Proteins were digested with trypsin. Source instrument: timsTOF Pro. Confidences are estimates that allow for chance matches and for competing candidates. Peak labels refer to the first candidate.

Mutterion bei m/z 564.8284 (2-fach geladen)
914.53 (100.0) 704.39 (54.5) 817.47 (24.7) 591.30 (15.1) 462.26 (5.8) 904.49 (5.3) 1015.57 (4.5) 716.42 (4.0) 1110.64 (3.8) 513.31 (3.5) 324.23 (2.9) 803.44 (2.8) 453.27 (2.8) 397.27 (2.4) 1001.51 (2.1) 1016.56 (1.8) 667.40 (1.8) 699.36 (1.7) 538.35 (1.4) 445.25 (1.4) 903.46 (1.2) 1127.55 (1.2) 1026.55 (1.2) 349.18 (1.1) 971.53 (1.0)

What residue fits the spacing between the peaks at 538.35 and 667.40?
The residue mass of glutamate (E) is 129.04, which matches the gap of 129.05.

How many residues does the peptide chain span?
Its length is 10 residues.

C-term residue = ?
Arginine, symbol R.

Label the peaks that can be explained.
349.18 [y3 +SSR], 462.26 [y4 +L], 591.30 [y5 +E], 704.39 [y6 +L], 817.47 [y7 +L], 914.53 [y8 +P], 1015.57 [y9 +T], 538.35 [b5], 667.40 [b6 +E], 324.23 [PLL internal], 453.27 [PLLE internal]

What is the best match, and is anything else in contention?
* LTPLLELSSR - very high

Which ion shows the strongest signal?
At m/z 914.53 the ion is y8, which denotes the last 8 residues (PLLELSSR), charge 1+.

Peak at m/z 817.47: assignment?
At m/z 817.47 the ion is y7, which denotes the last 7 residues (LLELSSR), charge 1+.